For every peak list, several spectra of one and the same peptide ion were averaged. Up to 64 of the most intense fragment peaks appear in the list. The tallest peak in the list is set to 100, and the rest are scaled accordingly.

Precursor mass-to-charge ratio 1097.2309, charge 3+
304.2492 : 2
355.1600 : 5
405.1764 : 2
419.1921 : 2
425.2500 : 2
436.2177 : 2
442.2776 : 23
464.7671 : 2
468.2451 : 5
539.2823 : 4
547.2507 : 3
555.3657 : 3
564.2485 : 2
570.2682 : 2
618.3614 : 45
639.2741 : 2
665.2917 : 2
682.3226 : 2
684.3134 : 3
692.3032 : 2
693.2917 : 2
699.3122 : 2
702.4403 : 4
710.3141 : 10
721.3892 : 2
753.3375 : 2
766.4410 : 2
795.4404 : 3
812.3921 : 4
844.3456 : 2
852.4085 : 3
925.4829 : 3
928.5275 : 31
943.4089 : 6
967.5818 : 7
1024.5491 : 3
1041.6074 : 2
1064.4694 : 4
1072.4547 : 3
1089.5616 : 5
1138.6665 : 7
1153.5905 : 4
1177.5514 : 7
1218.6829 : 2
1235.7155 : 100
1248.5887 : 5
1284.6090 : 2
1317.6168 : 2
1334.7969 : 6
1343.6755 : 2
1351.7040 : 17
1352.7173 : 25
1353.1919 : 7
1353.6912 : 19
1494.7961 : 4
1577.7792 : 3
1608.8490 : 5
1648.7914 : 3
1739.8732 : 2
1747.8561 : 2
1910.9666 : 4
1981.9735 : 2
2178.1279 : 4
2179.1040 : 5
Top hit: PQEIACIIVEPVAGNM[Oxidation]NC[Carbamidomethyl]VPPLPEFLPGLR
Estimated probability: 60%
Alternative assignments: PQEIACIIVEP[Oxidation]VAGNMNC[Carbamidomethyl]VPPLPEFLPGLR - 25%
Same sequence; the site is what is uncertain.
Protein's organism: Escherichia coli
Assigned peaks for the first candidate: 1235.7155 (y11), 618.3614 (y11 2+), 928.5275 (y8), 442.2776 (y4), 1138.6665 (y10), 1334.7969 (y12), 1608.8490 (y14), 468.2451 (b4), 355.1600 (b3), 539.2823 (b5), 1494.7961 (y13), 702.4403 (y6), 555.3657 (y5), 1218.6829 (y11-NH3), 464.7671 (y8 2+), 1041.6074 (y9), 425.2500 (y4-NH3)

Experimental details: Sample organism: Escherichia coli. Fragmentation was carried out by HCD.